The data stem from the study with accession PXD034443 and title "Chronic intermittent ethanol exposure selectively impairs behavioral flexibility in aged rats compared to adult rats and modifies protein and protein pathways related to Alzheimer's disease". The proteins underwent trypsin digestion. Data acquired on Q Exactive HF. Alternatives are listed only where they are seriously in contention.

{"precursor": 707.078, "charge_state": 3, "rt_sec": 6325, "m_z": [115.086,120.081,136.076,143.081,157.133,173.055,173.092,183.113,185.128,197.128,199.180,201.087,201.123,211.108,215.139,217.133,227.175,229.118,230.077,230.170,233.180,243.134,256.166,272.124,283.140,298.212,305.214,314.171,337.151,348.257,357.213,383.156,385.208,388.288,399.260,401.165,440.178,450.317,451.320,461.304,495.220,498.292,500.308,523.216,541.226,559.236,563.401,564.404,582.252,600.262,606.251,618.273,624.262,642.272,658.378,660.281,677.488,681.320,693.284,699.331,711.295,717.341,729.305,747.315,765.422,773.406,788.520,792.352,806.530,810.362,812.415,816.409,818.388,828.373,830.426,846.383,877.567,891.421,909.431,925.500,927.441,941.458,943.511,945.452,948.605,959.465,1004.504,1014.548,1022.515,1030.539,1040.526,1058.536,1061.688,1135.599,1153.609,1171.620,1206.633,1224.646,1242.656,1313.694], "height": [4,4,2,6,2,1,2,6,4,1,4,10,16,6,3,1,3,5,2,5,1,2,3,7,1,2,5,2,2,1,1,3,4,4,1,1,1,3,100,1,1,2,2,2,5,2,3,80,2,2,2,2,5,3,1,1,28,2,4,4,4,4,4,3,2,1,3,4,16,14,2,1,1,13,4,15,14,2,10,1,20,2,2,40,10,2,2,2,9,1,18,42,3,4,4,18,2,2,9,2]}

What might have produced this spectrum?
- EVGDGTTSVVIIAAELLK[TMTpro] | confident

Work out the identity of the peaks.
451.320 = y1; 564.404 = y2; 1058.536 = b11; 945.452 = b10; 677.488 = y3; 927.441 = b10-H2O; 1171.620 = b12; 1040.526 = b11-H2O; 806.530 = y4; 201.123 = a2; 846.383 = b9; 877.567 = y5; 828.373 = b9-H2O; 948.605 = y6; 201.087 = int(AE); 1242.656 = b13; 272.124 = int(VGD); 143.081 = int(AA); 211.108 = b2-H2O; 229.118 = b2; 305.214 = tag ion; 541.226 = b6-H2O; 185.128 = int(IA); 199.180 = int(II-CO); 385.208 = int(IAAE); 729.305 = b8-H2O; 1153.609 = b12-H2O; 115.086 = int(AA-CO); 383.156 = b4-H2O; 747.315 = b8; 788.520 = y4-H2O; 227.175 = int(II); 642.272 = b7-H2O; 256.166 = int(IAA); 1061.688 = y7; 215.139 = int(EL-CO); 298.212 = int(IIA); 314.171 = int(AEL); 157.133 = int(IA-CO); 1224.646 = b13-H2O; 243.134 = int(EL); 173.092 = int(AE-CO); 1313.694 = b14; 559.236 = b6; 230.077 = int(GDG); 399.260 = int(SVVI); 660.281 = b7; 440.178 = b5-H2O; 1030.539 = a11; 173.055 = int(GD); 818.388 = a9; 401.165 = b4

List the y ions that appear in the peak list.
y1, y2, y3, y4, y5, y6 and y7.